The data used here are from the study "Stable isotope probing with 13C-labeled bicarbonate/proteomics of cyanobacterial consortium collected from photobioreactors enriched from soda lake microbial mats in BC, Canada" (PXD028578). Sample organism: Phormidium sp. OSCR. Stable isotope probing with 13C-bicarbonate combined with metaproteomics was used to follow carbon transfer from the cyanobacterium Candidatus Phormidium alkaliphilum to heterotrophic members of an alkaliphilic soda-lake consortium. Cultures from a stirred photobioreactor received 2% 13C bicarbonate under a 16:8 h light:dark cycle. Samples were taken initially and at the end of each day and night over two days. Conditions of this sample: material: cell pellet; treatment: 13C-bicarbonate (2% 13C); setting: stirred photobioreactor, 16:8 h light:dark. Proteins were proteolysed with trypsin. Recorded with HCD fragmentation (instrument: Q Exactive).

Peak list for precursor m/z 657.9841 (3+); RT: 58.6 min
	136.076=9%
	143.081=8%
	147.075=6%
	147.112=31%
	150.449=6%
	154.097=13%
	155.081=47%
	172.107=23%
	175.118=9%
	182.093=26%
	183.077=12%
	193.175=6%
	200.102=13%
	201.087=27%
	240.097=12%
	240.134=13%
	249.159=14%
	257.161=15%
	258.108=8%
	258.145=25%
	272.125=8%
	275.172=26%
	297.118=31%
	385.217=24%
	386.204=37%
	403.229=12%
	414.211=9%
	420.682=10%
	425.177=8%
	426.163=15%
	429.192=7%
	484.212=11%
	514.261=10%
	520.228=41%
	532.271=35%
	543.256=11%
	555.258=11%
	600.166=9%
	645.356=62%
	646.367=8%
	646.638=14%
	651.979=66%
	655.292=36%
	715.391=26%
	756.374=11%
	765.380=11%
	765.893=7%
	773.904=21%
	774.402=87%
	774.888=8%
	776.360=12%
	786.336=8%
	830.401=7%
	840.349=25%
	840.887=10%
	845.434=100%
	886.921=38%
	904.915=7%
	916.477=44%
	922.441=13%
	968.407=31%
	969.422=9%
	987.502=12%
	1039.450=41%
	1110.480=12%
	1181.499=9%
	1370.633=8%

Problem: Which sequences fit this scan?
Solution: QANEEREQAAAEIEQQK (prob. 99%)

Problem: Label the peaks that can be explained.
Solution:
147.112	y1
275.172	y2
403.229	y3
532.271	y4
645.356	y5
774.402	y6
845.434	y7
916.477	y8
987.502	y9
765.380	y13²⁺
886.921	y15²⁺
922.441	y16²⁺
200.102	b2
429.192	b7²⁺
257.161	y2-H2O
258.145	y2-NH3
385.217	y3-H2O
386.204	y3-NH3
514.261	y4-H2O
182.093	b2-H2O
183.077	b2-NH3
297.118	b3-NH3
425.177	b4-H2O
426.163	b4-NH3
840.349	b7-NH3
968.407	b8-NH3
484.212	b8-H2O²⁺
1039.450	b9-NH3
520.228	b9-NH3²⁺
1110.480	b10-NH3
655.292	b12-H2O²⁺
776.360	b14-H2O²⁺
172.107	a2
651.979	precursor-H2O³⁺
143.081	internal AA
201.087	internal AE
240.097	internal EQ-H2O
258.108	internal EQ
272.125	internal AAE
414.211	internal REQ

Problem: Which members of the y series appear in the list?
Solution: y1, y2, y3, y4, y5, y6, y7, y8, y9, y13, y15 and y16.

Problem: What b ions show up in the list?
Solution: b2 and b7.